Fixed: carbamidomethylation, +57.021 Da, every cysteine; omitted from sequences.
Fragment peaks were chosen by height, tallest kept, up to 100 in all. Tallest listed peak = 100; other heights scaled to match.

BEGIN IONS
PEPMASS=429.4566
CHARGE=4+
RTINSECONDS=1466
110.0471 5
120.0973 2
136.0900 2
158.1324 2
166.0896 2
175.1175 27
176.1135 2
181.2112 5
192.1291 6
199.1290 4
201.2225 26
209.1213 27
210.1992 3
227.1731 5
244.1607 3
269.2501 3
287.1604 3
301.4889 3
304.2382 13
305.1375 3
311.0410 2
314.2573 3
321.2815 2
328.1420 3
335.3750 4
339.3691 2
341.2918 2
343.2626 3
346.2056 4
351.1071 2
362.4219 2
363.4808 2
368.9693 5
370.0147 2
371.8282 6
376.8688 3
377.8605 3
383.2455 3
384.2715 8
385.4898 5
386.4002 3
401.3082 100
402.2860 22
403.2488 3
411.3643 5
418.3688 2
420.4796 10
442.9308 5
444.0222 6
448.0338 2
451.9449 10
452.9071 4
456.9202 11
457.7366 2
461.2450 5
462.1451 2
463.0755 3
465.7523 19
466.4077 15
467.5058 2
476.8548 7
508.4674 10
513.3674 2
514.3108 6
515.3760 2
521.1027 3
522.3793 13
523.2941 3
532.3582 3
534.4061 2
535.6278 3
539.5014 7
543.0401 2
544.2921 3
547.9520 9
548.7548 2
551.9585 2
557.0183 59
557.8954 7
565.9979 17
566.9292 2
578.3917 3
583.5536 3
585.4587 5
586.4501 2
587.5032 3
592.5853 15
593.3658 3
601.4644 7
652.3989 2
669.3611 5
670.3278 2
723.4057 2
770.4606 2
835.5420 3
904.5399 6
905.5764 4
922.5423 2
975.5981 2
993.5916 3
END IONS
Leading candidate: AHHDAHTCLSALPER [about even, 60%]
Precursor neutral mass: 1713.797 Da
Peak assignments: y(1) at 175.1175

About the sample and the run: Recorded for this sample: run type: standard. The fragments were produced by HCD. The peptides are synthetic standards.